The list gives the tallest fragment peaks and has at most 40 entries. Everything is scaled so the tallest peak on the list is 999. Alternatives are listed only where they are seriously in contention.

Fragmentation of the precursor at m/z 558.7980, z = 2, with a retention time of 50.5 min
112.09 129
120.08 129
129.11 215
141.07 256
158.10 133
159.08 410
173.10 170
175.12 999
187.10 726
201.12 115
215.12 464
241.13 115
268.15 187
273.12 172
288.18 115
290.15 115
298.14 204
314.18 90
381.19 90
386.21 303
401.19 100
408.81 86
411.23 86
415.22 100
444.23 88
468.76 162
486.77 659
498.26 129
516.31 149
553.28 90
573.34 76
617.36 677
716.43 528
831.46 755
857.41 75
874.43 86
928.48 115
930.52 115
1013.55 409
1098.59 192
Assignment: ADVDVTLIDR
Certainty: near certain, 99%
Mods: none
Elemental formula: C47H81N13O18
Matched intensity: 45%
Backbone bonds with an ion: 7 of 9
Protein's organism: Corynebacterium glutamicum
Stretches of unproven order: A1-D2
Fragment annotation: 112.09 is imm R-NH3, 159.08 is a(2), 175.12 is y(1), 273.12 is y(2)-NH3, 290.15 is y(2), 386.21 is y(3)-NH3, 415.22 is int(VDVT), 516.31 is y(4), 617.36 is y(5), 716.43 is y(6), 831.46 is y(7), 930.52 is y(8)

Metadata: Taxon: Corynebacterium glutamicum ATCC 13032. The sample: strain: ATCC 13032; genotype: wild type; material: cells; medium: glucose minimal medium; time: late exponential phase; treatment: regular iron; dose: 36 µM iron. The peptides result from digestion with trypsin. These spectra were measured on TripleTOF 6600.